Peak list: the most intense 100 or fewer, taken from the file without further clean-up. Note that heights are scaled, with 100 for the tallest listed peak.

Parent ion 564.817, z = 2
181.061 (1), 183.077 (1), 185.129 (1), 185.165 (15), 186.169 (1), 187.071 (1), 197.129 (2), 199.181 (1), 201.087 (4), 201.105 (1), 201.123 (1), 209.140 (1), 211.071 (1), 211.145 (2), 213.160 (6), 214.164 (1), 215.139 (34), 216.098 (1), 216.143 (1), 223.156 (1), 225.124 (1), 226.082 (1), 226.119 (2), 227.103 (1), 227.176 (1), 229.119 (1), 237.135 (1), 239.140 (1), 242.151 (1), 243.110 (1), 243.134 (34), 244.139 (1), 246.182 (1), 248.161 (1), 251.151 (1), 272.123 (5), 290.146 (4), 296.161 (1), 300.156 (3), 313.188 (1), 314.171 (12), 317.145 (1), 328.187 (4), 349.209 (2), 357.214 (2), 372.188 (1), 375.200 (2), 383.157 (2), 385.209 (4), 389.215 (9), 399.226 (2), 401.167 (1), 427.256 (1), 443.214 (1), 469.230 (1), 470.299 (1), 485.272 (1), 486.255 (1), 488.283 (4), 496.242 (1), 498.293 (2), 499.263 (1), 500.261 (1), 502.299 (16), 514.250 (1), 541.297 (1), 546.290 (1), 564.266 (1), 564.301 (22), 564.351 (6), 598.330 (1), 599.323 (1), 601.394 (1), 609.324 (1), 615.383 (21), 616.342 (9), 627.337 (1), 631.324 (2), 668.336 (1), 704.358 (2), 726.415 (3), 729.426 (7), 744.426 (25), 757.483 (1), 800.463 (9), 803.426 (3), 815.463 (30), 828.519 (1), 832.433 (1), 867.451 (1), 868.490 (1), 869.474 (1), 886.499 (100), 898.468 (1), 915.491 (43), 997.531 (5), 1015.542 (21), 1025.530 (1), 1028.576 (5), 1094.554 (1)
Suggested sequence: LEAAELLVDR (99%)
Elemental formula: C49H85N13O17
Explained intensity: 70%
Residues whose order the peaks leave open: D9-R10
Ions assigned: 290.146 [y2]; 389.215 [y3]; 502.299 [y4]; 615.383 [y5]; 744.426 [y6]; 815.463 [y7]; 886.499 [y8]; 1015.542 [y9]; 243.134 [b2]; 314.171 [b3]; 385.209 [b4]; 514.250 [b5]; 627.337 [b6]; 372.188 [y3-NH3]; 485.272 [y4-NH3]; 726.415 [y6-H2O]; 399.226 [y7-H2O(2+)]; 868.490 [y8-H2O]; 869.474 [y8-NH3]; 997.531 [y9-H2O]; 225.124 [b2-H2O]; 296.161 [b3-H2O]; 496.242 [b5-H2O]; 609.324 [b6-H2O]; 215.139 [a2]; 357.214 [a4]; 486.255 [a5]; 183.077 [internal EA-H2O]; 185.165 [internal LV-CO]; 199.181 [internal LL-CO]; 201.087 [internal EA]; 213.160 [internal LV]; 227.176 [internal LL]; 272.123 [internal EAA]; 328.187 [internal LVD]; 401.167 [internal EAAE]; 427.256 [internal AELL]; 186.169 [internal LV-CO iso1]; 214.164 [internal LV iso1]; 216.143 [a2 iso1]; 244.139 [b2 iso1]

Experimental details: Organism of origin: Saccharomyces cerevisiae. Experimental condition: material: affinity pull-down eluate. Digested with trypsin. Source instrument: Orbitrap Fusion Lumos. Charge deconvolution was applied to those fragments whose charge was readable.